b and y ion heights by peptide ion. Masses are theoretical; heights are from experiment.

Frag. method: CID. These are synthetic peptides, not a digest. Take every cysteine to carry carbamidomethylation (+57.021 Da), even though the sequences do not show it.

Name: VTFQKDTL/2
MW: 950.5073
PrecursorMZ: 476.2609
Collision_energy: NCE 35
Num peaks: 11
201.123 36 b2
233.150 4 y2
348.177 2 y3
376.203 48 y6^2
410.714 15 b7^2
426.727 10 y7^2
604.330 20 y5
719.372 6 b6
751.398 100 y6
820.420 21 b7
852.446 10 y7

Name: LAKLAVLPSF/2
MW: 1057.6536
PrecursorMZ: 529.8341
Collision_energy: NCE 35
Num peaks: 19
166.086 1 y1
185.128 6 b2
253.118 6 y2
313.223 2 b3
350.171 88 y3
403.779 4 b8^2
426.307 3 b4
447.295 7 b9^2
463.255 84 y4
473.292 3 y9^2
497.345 16 b5
562.324 8 y5
596.413 92 b6
633.361 1 y6
709.497 100 b7
746.445 7 y7
806.550 3 b8
874.540 9 y8
893.582 6 b9

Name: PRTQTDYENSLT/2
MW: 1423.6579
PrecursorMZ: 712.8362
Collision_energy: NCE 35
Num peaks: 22
233.150 2 y2
254.161 4 b2
320.182 1 y3
355.209 2 b3
434.225 3 y4
483.267 12 b4
496.228 5 b8^2
553.249 15 b9^2
563.267 6 y5
584.315 10 b5
596.765 50 b10^2
653.307 100 b11^2
664.310 3 y11^2
699.342 29 b6
726.330 3 y6
862.405 20 b7
942.405 2 y8
991.448 30 b8
1105.491 17 b9
1171.511 3 y10
1192.523 14 b10
1305.607 3 b11

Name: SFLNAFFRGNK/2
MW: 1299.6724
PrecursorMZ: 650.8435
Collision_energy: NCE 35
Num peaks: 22
235.108 31 b2
261.156 4 y2
318.177 8 y3
348.192 10 b3
384.711 4 y6^2
420.230 5 y7^2
462.235 6 b4
474.278 21 y4
477.251 37 y8^2
533.272 100 b5
577.791 2 b10^2
607.327 16 y10^2
621.347 43 y5
680.340 4 b6
768.415 79 y6
827.409 2 b7
839.452 56 y7
953.495 74 y8
983.510 16 b8
1040.531 6 b9
1066.579 23 y9
1154.574 17 b10

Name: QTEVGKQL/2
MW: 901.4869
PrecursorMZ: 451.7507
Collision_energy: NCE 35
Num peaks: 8
230.114 9 b2
260.160 18 y2
386.203 27 b7^2
388.255 18 y3
445.277 100 y4
544.345 27 y5
643.341 18 b6
673.388 18 y6

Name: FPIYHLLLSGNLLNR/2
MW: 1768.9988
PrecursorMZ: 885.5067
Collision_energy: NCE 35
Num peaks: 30
289.162 4 y2
358.213 3 b3
402.246 6 y3
442.755 3 b7^2
499.297 1 b8^2
515.330 5 y4
521.276 7 b4
625.372 17 y11^2
629.373 10 y5
658.335 23 b5
684.887 1 b12^2
686.394 57 y6
706.904 25 y12^2
763.446 9 y13^2
771.419 51 b6
773.426 100 y7
811.972 23 y14^2
886.510 2 y8
997.587 49 b8
999.595 100 y9
1084.619 25 b9
1112.679 65 y10
1141.641 4 b10
1249.738 48 y11
1255.683 4 b11
1368.767 7 b12
1412.801 26 y12
1481.851 8 b13
1525.885 6 y13
1595.894 5 b14

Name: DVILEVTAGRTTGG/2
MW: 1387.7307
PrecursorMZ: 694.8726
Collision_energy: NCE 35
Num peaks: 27
215.103 1 b2
234.108 4 y3
328.187 3 b3
335.156 13 y4
441.271 3 b4
474.741 1 y10^2
491.257 14 y5
527.798 11 b10^2
531.283 3 y11^2
548.279 39 y6
570.313 7 b5
578.322 6 b11^2
587.825 6 y12^2
619.316 100 y7
628.846 29 b12^2
637.359 4 y13^2
657.357 48 b13^2
669.382 16 b6
720.363 13 y8
770.429 11 b7
819.432 7 y9
841.467 19 b8
898.488 12 b9
948.474 6 y10
1054.589 42 b10
1061.559 3 y11
1155.637 17 b11

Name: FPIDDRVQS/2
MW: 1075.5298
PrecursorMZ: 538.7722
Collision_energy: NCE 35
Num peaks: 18
234.108 3 y2
245.128 16 b2
358.213 5 b3
372.687 1 b6^2
416.712 9 y7^2
422.222 1 b7^2
465.238 100 y8^2
473.239 19 b4
486.251 33 b8^2
489.278 5 y4
588.266 4 b5
604.305 11 y5
719.332 32 y6
744.367 2 b6
832.416 40 y7
843.436 6 b7
929.469 8 y8
971.495 2 b8

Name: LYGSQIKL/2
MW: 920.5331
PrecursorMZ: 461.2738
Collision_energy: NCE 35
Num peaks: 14
260.197 7 y2
277.155 28 b2
294.689 2 y5^2
334.176 2 b3
373.281 2 y3
395.727 8 b7^2
404.732 2 y7^2
501.340 1 y4
549.267 1 b5
588.372 3 y5
645.393 100 y6
662.351 11 b6
790.446 10 b7
808.456 7 y7

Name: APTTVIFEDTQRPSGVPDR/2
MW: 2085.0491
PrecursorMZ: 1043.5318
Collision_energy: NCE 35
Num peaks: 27
387.199 12 y3
470.261 7 b5
543.289 5 y5
556.794 15 y10^2
583.345 10 b6
614.307 7 y11^2
727.373 46 y7
728.875 5 b13^2
752.363 5 y13^2
808.905 5 y14^2
858.439 5 y15^2
859.456 7 b8
908.963 5 y16^2
956.476 12 b18^2
959.487 27 y17^2
974.483 32 b9
1008.013 15 y18^2
1011.533 5 y9
1075.531 2 b10
1112.581 39 y10
1227.608 7 y11
1359.690 37 b12
1503.719 2 y13
1543.775 5 b14
1600.797 5 b15
1699.865 29 b16
1911.945 100 b18

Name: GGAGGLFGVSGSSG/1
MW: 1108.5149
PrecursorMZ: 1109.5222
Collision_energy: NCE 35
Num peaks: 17
394.157 4 y5
413.214 4 b6
493.225 5 y6
550.247 30 y7
560.283 27 b7
617.304 21 b8
697.315 89 y8
716.373 100 b9
803.405 83 b10
810.399 28 y9
860.426 26 b11
867.421 22 y10
924.442 46 y11
947.458 70 b12
995.479 32 y12
1034.490 83 b13
1052.501 7 y13

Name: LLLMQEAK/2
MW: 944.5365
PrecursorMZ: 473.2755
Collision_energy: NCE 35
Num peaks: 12
218.150 3 y2
227.175 32 b2
340.259 8 b3
347.193 2 y3
360.191 7 y6^2
416.733 2 y7^2
599.359 1 b5
606.292 20 y5
719.376 100 y6
728.401 2 b6
799.438 3 b7
832.460 3 y7

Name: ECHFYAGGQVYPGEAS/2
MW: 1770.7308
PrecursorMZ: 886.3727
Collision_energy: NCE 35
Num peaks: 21
460.204 73 y5
461.679 16 b8^2
574.208 1 b4
623.267 40 y6
656.774 1 b11^2
705.301 1 b12^2
722.336 3 y7
733.812 2 b13^2
737.271 6 b5
798.333 27 b14^2
808.308 7 b6
833.851 39 b15^2
850.394 2 y8
865.330 2 b7
922.351 2 b8
964.437 5 y10
1035.474 5 y11
1050.410 7 b9
1149.478 38 b10
1312.542 100 b11
1466.616 1 b13

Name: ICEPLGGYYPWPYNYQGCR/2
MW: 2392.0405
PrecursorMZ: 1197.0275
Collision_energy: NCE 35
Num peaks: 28
392.171 1 y3
520.230 3 y4
613.301 2 b5
670.323 4 b6
683.293 8 y5
727.344 2 b7
797.336 11 y6
862.370 2 y13^2
890.408 13 b8
947.422 1 y15^2
960.399 2 y7
995.949 32 y16^2
1053.471 50 b9
1057.452 72 y8
1060.470 10 y17^2
1140.485 4 y18^2
1150.524 8 b10
1243.531 5 y9
1336.603 39 b11
1340.584 100 y10
1503.647 30 y11
1596.719 6 b13
1666.711 5 y12
1710.762 4 b14
1723.732 7 y13
1780.754 7 y14
1873.825 2 b15
1990.891 4 y16